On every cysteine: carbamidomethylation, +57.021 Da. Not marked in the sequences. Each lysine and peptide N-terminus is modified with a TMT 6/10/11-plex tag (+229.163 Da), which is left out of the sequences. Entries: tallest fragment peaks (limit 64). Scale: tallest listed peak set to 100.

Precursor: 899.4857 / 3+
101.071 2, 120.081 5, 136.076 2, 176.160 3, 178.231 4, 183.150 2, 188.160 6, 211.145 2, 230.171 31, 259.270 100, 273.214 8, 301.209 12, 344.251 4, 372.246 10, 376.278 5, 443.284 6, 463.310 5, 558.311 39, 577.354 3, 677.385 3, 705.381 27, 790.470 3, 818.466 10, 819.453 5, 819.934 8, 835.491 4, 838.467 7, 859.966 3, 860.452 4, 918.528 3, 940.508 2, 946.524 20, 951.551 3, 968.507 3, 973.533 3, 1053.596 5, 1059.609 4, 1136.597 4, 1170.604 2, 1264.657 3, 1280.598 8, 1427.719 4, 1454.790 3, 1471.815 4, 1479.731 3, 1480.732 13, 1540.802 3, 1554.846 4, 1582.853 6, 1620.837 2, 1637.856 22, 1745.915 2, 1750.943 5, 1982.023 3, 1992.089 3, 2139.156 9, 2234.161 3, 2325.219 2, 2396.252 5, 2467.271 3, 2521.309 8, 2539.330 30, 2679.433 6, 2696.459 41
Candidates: no reliable match

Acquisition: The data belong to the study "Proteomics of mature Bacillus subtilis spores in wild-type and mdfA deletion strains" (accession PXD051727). In terms of species, the sample is from Bacillus subtilis PY79. Recorded for this sample: strain: PY79; material: mature spores; extract: high pH reversed-phase peptide fraction; fraction: 8. Protease: trypsin. Instrument = Orbitrap Fusion.